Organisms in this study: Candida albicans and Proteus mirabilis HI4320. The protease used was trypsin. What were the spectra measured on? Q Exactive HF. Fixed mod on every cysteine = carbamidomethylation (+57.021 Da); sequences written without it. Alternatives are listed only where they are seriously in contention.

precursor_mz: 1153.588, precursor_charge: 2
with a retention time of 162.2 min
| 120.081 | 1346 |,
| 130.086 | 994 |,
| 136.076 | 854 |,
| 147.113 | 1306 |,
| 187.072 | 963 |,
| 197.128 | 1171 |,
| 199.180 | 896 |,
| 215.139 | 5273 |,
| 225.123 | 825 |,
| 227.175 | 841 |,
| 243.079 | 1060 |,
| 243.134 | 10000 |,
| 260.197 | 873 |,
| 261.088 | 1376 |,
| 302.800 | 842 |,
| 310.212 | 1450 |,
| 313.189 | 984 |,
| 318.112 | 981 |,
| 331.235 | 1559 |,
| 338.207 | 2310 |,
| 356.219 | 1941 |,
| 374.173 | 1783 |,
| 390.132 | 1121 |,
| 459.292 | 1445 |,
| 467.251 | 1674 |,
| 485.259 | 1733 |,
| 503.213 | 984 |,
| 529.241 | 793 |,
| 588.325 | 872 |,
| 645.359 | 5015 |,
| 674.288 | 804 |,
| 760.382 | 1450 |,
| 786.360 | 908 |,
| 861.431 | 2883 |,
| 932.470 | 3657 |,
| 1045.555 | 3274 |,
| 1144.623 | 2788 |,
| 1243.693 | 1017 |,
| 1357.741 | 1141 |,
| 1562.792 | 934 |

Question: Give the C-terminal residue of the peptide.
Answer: K (lysine).

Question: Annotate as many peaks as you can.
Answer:
ion	m/z
y1	147.11
y2	260.20
y3	331.24
y4	459.29
y6	645.36
y7	760.38
y8	861.43
y9	932.47
y10	1045.56
y11	1144.62
y12	1243.69
y13	1357.74
b2	243.13
b3	356.22
b4	485.26
y1-NH3	130.09
b2-H2O	225.12
b3-H2O	338.21
b4-H2O	467.25
a2	215.14
int. EG	187.07
int. LL-CO	199.18
int. LL	227.18
int. EM-H2O	243.08
int. EM	261.09
int. NVV	313.19
int. MEG	318.11
int. LEM	374.17
int. EME	390.13
Imm-F	120.08

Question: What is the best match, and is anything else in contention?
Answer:
1) ELLEMEGFNVVLATDGEQALK [0.99]